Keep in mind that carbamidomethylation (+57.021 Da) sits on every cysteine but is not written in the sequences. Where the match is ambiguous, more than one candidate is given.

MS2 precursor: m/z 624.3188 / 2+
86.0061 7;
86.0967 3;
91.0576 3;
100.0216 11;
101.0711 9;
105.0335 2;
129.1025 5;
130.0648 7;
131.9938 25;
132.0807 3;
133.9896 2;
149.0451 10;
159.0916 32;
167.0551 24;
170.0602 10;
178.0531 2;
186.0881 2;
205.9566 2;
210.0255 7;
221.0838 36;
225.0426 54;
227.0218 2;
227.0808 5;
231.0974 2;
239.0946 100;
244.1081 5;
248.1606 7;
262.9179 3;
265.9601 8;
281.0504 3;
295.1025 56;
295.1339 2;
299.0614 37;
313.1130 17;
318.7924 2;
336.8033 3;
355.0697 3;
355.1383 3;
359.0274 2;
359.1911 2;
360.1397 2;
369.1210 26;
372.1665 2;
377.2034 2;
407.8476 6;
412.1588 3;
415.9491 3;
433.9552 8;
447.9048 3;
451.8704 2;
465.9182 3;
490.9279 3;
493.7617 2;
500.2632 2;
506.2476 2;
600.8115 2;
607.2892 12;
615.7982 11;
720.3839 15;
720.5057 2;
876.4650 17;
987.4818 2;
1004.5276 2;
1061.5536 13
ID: WGQGVLTEETK
P(correct): 99%
Precursor mass error: +2.9 ppm
Explained intensity: 23%
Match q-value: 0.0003
Order not fixed by the main ion series: G4-V5, T10-K11
Assigned peaks: 248.1606 = y2, 377.2034 = y3, 506.2476 = y4, 607.2892 = y5, 720.3839 = y6, 876.4650 = y8, 1004.5276 = y9, 1061.5536 = y10, 244.1081 = b2, 372.1665 = b3, 129.1025 = y1-18, 359.1911 = y3-18, 493.7617 = y9-18(2+), 355.1383 = b3-17, 412.1588 = b4-17, 615.7982 = precursor-17(2+), 360.1397 = internal TEE, 86.0967 = imm(L/I), 101.0711 = imm(Q), 159.0916 = imm(W)

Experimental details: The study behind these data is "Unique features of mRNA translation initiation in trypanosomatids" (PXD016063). Organisms in this study: Leishmania tarentolae and Trypanosoma cruzi strain CL Brener. Cleaved with trypsin. Instrument used: Q Exactive.